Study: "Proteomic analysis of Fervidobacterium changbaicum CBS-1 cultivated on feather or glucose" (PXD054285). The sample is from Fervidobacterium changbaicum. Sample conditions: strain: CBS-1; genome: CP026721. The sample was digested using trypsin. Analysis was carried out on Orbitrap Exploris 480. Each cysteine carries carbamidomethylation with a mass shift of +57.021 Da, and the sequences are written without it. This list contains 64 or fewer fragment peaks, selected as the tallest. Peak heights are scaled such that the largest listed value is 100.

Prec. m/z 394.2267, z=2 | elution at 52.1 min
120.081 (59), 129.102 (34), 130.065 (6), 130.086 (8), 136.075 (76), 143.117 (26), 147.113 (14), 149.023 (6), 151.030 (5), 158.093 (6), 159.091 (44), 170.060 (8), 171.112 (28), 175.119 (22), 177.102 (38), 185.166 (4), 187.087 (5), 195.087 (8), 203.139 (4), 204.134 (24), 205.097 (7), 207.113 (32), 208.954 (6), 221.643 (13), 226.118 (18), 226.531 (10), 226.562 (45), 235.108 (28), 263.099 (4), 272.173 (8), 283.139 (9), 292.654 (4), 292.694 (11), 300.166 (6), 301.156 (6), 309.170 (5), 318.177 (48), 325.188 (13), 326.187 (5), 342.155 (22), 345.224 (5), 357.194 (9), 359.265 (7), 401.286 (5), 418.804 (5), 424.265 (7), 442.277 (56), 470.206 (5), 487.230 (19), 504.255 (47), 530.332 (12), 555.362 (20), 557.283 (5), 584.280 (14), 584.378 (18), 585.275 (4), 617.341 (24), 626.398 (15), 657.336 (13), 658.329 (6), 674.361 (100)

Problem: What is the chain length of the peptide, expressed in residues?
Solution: Residues: 7.

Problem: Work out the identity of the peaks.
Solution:
147.113,y1 +K
204.134,y2 +G
318.177,y3 +N
504.255,y4 +W
617.341,y5 +L
309.170,y5²⁺
674.361,y6 +G
171.112,b2 +LG
129.102,y1-H2O
130.086,y1-NH3
300.166,y3-H2O
487.230,y4-NH3
657.336,y6-NH3
143.117,a2
357.194,internal GLW
159.091,Imm-W

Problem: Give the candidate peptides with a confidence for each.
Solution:
#1 LGLWNGK (99%)

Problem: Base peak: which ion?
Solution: m/z: 674.361 | Ion: y6 | Description: the last 6 residues (GLWNGK), charge 1+

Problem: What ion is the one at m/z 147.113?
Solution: m/z 147.113 corresponds to y1, i.e. the last residue (K), charge 1+.

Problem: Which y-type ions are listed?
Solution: y1, y2, y3, y4, y5 and y6.

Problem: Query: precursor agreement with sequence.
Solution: The calculated value is m/z 394.2267, and the resulting error is 0.0 ppm.